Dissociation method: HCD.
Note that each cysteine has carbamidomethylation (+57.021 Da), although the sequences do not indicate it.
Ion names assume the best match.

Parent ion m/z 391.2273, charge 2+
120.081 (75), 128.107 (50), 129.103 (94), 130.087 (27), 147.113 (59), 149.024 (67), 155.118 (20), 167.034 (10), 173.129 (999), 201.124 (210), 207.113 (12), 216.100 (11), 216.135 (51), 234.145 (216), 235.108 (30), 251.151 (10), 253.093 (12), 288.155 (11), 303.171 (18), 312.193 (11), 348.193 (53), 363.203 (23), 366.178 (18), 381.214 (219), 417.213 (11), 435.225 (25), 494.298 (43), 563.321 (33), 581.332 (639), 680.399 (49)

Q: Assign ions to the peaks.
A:
120.08 → imm(F)
129.10 → y1-H2O
130.09 → y1-NH3
147.11 → y1
173.13 → a2
201.12 → b2
207.11 → int. FS-CO
216.14 → y2-H2O
234.15 → y2
235.11 → int. FS
288.16 → b3
348.19 → int. SLF
363.20 → y3-H2O
381.21 → y3
435.23 → int. SLFS
494.30 → y4
563.32 → y5-H2O
581.33 → y5
680.40 → y6

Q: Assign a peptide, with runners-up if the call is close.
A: TVSLFSK 99%

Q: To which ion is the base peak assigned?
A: m/z 173.129 represents a2, namely the first 2 residues (TV), charge 1+, minus CO.